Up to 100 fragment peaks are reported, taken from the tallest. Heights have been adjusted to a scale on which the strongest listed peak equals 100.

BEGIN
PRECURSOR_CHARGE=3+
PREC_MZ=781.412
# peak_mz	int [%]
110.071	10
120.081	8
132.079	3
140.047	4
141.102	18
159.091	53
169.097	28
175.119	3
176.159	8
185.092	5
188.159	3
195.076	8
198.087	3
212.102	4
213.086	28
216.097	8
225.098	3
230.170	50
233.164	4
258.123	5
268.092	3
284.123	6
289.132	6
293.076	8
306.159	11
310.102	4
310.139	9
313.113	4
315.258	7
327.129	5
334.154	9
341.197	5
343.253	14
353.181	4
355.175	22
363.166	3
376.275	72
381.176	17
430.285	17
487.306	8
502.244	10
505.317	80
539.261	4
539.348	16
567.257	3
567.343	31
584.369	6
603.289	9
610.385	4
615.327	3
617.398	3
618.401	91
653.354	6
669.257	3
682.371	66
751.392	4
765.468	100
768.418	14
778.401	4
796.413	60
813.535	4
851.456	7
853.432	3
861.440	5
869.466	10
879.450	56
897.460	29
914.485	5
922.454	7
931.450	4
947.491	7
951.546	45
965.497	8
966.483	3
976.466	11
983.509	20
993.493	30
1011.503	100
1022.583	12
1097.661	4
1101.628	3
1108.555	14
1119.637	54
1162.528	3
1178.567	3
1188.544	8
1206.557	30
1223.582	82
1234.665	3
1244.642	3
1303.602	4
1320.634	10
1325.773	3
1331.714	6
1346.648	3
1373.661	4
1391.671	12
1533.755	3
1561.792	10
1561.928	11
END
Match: (+229.16)-ISHDNTNPDPAWFLEK(+229.16)
P(correct): 99%
Chemical formula: C101[13C]8H162N24[15N]2O31
Matched intensity: 87%
Backbone bonds with an ion: 15 of 15
Protein: PLAT domain-containing protein (NEMVEDRAFT_v1g60205, A7RES4)
Species: Nematostella vectensis
Measured neutral mass: 2341.214 Da
Identified fragments: 376.275 y1 +K(+229.16), 505.317 y2 +E, 618.401 y3 +L, 765.468 y4 +F, 951.546 y5 +W, 1022.583 y6 +A, 1119.637 y7 +P, 1234.665 y8 +D, 1331.714 y9 +P, 343.253 b1 +(+229.16)-I, 430.285 b2 +S, 567.343 b3 +H, 682.371 b4 +D, 796.413 b5 +N, 897.460 b6 +T, 1011.503 b7 +N, 1108.555 b8 +P, 1223.582 b9 +D, 1320.634 b10 +P, 1391.671 b11 +A, 487.306 y2-H2O, 1101.628 y7-H2O, 778.401 b5-H2O, 879.450 b6-H2O, 993.493 b7-H2O, 1206.557 b9-NH3, 603.289 b9-H2O 2+, 1303.602 b10-NH3, 1373.661 b11-H2O, 315.258 a1, 539.348 a3, 768.418 a5, 869.466 a6, 983.509 a7, 141.102 int(PA-CO), 169.097 int(PA), 185.092 int(PD-CO), 198.087 int(NT-H2O), 212.102 int(NP), 213.086 int(PD), 216.097 int(NT), 225.098 int(SH), 258.123 int(AW), 284.123 int(DPA), 306.159 int(WF-CO), 310.139 int(PDP), 327.129 int(NPD), 334.154 int(WF), 355.175 int(PAW), 381.176 int(PDPA), 502.244 int(PAWF), 567.257 int(PDPAW), 615.327 int(PAWFL), 110.071 imm(H), 120.081 imm(F), 159.091 imm(W), 230.170 intact tag

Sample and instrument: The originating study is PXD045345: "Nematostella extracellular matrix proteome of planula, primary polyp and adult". Organism of origin: Nematostella vectensis. Sample details: material: decellularized mesoglea (extracellular matrix). Digest: trypsin. Instrument | Q Exactive.